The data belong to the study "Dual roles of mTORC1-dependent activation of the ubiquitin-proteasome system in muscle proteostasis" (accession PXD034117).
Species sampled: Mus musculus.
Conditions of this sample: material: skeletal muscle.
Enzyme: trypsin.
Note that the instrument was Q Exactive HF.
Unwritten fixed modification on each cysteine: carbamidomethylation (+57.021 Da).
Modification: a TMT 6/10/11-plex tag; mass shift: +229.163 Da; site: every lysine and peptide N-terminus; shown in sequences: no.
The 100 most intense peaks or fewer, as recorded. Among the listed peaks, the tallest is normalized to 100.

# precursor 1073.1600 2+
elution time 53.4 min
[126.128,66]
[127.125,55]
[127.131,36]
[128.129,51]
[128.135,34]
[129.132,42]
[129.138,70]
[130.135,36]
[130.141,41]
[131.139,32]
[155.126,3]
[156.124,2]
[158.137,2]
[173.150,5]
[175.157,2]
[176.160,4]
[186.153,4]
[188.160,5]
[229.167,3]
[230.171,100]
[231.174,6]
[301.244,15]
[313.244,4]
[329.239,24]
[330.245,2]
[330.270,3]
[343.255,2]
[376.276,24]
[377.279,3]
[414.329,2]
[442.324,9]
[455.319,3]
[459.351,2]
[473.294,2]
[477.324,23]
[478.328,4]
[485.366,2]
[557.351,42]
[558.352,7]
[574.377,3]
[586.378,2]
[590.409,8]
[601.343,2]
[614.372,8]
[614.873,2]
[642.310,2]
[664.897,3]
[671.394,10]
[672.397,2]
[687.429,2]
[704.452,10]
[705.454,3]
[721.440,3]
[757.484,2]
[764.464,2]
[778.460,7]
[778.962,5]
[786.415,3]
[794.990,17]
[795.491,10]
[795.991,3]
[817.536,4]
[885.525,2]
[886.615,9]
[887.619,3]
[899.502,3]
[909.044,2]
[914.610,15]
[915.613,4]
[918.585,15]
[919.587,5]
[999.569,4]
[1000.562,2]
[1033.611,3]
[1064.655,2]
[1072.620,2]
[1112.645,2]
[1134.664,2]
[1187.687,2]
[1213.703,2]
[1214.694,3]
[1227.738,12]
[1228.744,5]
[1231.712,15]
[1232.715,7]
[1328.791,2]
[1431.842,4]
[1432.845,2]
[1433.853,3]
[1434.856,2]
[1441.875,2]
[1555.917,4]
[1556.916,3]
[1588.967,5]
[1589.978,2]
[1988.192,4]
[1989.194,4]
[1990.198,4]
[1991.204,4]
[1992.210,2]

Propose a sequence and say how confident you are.
VIDKPTDTLNITK, 99%

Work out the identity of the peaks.
m/z 376.276: y1
m/z 477.324: y2
m/z 590.409: y3
m/z 704.452: y4
m/z 817.536: y5
m/z 918.585: y6
m/z 1033.611: y7
m/z 1134.664: y8
m/z 1231.712: y9
m/z 1588.967: y10
m/z 794.990: y10^2+
m/z 909.044: y12^2+
m/z 329.239: b1
m/z 442.324: b2
m/z 557.351: b3
m/z 914.610: b4
m/z 1227.738: b7
m/z 614.372: b7^2+
m/z 1328.791: b8
m/z 664.897: b8^2+
m/z 1441.875: b9
m/z 721.440: b9^2+
m/z 1555.917: b10
m/z 778.460: b10^2+
m/z 885.525: b12^2+
m/z 687.429: y4-NH3
m/z 1213.703: y9-H2O
m/z 1214.694: y9-NH3
m/z 301.244: a1
m/z 414.329: a2
m/z 886.615: a4
m/z 1064.655: p-NH3^2+
m/z 455.319: internal KP
m/z 473.294: internal DK
m/z 586.378: internal IDK
m/z 642.310: internal PTDTLN
m/z 671.394: internal DKPT
m/z 230.171: cleaved tag
m/z 126.128: reporter ion
m/z 127.125: reporter ion
m/z 127.131: reporter ion
m/z 128.129: reporter ion
m/z 128.135: reporter ion
m/z 129.132: reporter ion
m/z 129.138: reporter ion
m/z 130.135: reporter ion
m/z 130.141: reporter ion
m/z 131.139: reporter ion
m/z 231.174: cleaved tag iso1
m/z 330.245: b1 iso1
m/z 377.279: y1 iso1
m/z 478.328: y2 iso1
m/z 558.352: b3 iso1
m/z 614.873: b7^2+ iso1
m/z 672.397: internal DKPT iso1
m/z 705.454: y4 iso1
m/z 778.962: b10^2+ iso1
m/z 795.491: y10^2+ iso1
m/z 795.991: y10^2+ iso2
m/z 887.619: a4 iso1
m/z 915.613: b4 iso1
m/z 919.587: y6 iso1
m/z 1228.744: b7 iso1
m/z 1232.715: y9 iso1
m/z 1556.916: b10 iso1
m/z 1589.978: y10 iso1

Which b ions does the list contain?
b1, b2, b3, b4, b7, b8, b9, b10 and b12.

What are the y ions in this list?
y1, y2, y3, y4, y5, y6, y7, y8, y9, y10 and y12.

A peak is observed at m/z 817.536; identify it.
The peak at m/z 817.536 is y5: the last 5 residues (LNITK), charge 1+.